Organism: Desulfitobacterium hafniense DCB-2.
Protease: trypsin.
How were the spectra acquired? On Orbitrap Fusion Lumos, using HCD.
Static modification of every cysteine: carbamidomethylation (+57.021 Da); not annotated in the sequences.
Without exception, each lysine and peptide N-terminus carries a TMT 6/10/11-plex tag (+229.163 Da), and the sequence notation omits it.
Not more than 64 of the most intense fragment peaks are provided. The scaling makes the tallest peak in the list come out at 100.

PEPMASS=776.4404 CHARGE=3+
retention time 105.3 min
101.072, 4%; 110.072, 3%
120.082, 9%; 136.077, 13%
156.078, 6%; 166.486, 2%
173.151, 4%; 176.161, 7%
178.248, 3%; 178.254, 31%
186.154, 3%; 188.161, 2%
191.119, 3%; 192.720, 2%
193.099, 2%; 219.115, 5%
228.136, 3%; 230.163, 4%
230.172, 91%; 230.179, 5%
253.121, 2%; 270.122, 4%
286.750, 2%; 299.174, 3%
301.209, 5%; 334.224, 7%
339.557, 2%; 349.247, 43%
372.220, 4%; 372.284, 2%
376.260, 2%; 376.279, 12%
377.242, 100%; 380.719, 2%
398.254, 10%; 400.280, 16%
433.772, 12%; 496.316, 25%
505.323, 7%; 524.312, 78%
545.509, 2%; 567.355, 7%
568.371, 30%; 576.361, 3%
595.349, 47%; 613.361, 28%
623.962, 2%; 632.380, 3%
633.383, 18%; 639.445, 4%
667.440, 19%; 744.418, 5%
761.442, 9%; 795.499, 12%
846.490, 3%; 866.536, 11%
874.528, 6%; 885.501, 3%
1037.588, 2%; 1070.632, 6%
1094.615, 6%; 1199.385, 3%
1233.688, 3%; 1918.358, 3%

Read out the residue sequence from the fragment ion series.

Precursor at m/z 776.4404 and 3+, hence neutral mass 2326.299 Da.

Beginning at water plus a proton (19.018), read the y ions from the C-terminus:
y1 376.279: +357.261 = K(+229.16)
y2 505.323: +129.044 = E
y3 576.361: +71.038 = A
y4 633.383: +57.022 = G
y5 761.442: +128.059 = Q
y6 874.528: +113.086 = L/I
y7 1037.588: +163.060 = Y
y8 1094.615: +57.027 = G
Final y -> MH+: 1232.69 = unidentified residues

b series from the N-terminal end, starting value H+ (1.007):
b1 301.209: +300.202 = A with the terminal +229.16
b2 400.280: +99.071 = V
b4 568.371: +168.091 = a gap that fits A + P (order open)
b5 667.440: +99.069 = V
b6 795.499: +128.059 = Q
b7 866.536: +71.037 = A
b9 1070.632: +204.096 = a gap that fits F + G (order open)
b10 1233.688: +163.056 = Y

Partial sequence: AV[gap 168.091]VQA[gap 204.096]YGYLQGAEK. L is written for L/I.

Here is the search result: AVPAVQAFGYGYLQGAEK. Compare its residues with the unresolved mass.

Gap 168.091 -> PA (168.090)
Gap 204.096 -> FG (204.090)
Calculated mass 2326.273 Da; observed 2326.299 Da.

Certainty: 99%
Ion assignments: 376.279 -> y1 +K, 505.323 -> y2 +E, 576.361 -> y3 +A, 633.383 -> y4 +G, 761.442 -> y5 +Q, 874.528 -> y6 +L, 1037.588 -> y7 +Y, 1094.615 -> y8 +G, 301.209 -> b1 +A, 400.280 -> b2 +V, 568.371 -> b4 +PA, 667.440 -> b5 +V, 795.499 -> b6 +Q, 866.536 -> b7 +A, 1070.632 -> b9 +FG, 1233.688 -> b10 +Y, 744.418 -> y5-NH3, 372.220 -> y5-H2O 2+, 372.284 -> a2, 639.445 -> a5, 299.174 -> int(AVQ), 101.072 -> Imm-Q, 120.082 -> Imm-F, 136.077 -> Imm-Y, 230.172 -> whole tag